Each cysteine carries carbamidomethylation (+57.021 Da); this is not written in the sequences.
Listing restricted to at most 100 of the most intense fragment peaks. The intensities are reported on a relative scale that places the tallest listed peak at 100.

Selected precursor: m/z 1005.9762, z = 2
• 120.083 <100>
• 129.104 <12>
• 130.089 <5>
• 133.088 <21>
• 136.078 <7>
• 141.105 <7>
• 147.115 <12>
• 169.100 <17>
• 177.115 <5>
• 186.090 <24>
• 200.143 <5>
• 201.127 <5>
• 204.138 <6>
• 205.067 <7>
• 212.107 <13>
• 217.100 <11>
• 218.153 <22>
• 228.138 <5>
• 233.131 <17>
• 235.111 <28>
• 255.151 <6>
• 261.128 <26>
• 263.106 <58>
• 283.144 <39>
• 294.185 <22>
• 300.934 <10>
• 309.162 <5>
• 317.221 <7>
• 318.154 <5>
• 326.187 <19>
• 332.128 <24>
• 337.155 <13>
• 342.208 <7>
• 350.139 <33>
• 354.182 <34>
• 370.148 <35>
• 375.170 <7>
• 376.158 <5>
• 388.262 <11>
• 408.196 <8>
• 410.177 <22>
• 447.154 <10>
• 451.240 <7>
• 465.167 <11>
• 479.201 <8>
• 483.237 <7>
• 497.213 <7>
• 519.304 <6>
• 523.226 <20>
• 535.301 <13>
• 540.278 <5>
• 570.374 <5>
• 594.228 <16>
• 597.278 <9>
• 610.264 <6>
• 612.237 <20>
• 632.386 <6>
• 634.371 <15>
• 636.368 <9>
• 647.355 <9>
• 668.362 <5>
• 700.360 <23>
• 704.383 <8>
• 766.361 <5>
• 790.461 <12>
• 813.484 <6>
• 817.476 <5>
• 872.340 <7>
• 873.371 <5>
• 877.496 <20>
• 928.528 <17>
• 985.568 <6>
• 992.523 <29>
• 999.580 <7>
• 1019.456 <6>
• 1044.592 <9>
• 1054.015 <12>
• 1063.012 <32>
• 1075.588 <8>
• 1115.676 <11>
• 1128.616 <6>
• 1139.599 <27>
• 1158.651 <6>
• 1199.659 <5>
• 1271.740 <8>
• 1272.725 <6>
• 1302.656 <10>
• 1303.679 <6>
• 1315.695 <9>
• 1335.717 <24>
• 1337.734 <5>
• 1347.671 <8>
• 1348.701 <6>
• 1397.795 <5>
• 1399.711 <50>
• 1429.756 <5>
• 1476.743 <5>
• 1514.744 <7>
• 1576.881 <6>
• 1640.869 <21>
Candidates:
1. FDFSDPYFDSGVVM(ox)AVAK, near certain
Modified residues: oxidation on M14
Molecular formula: C93H131N19O29S
Precursor error: +14.8 ppm
Matched intensity: 52%
Bond coverage: 15 of 17
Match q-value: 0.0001
From protein: Glutamine ABC transporter substrate-binding protein GlnH (BTBSAS_90038, A0A1D2L6T5)
Residues: 345-362
Taxon: Brochothrix thermosphacta
Neutral mass: 2009.938 Da
Fragment assignments:
- 120.083: immonium F
- 129.104: y1-H2O+
- 130.089: y1-NH3+
- 136.078: immonium Y
- 147.115: y1+
- 200.143: y2-H2O+
- 201.127: y2-NH3+
- 218.153: y2+
- 235.111: a2+
- 263.106: b2+
- 317.221: y3+
- 318.154: int VM(ox)A
- 332.128: int DFS-H2O
- 350.139: int DFS
- 376.158: int DPY
- 388.262: y4+
- 408.196: int PYF
- 410.177: b3+
- 465.167: int DFSD
- 479.201: b4-H2O+
- 497.213: b4+
- 523.226: int DPYF
- 535.301: y5+
- 594.228: b5-H2O+
- 610.264: int PYFDS
- 612.237: b5+
- 634.371: y6+
- 668.362: y13-CH4SO++
- 700.360: y13++
- 790.461: y8+
- 877.496: y9+
- 928.528: y10-CH4SO+
- 992.523: y10+
- 1075.588: y11-CH4SO+
- 1139.599: y11+
- 1302.656: y12+
- 1335.717: y13-CH4SO+
- 1399.711: y13+
- 1514.744: y14+

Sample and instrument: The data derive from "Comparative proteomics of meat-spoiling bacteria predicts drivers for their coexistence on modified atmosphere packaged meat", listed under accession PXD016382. The sample: material: bacterial cells; medium: meat simulation medium; time: exponential growth phase. Protein digestion was performed with trypsin. The peptide ions were fragmented by HCD; the mass spectrometer was Q Exactive HF-X.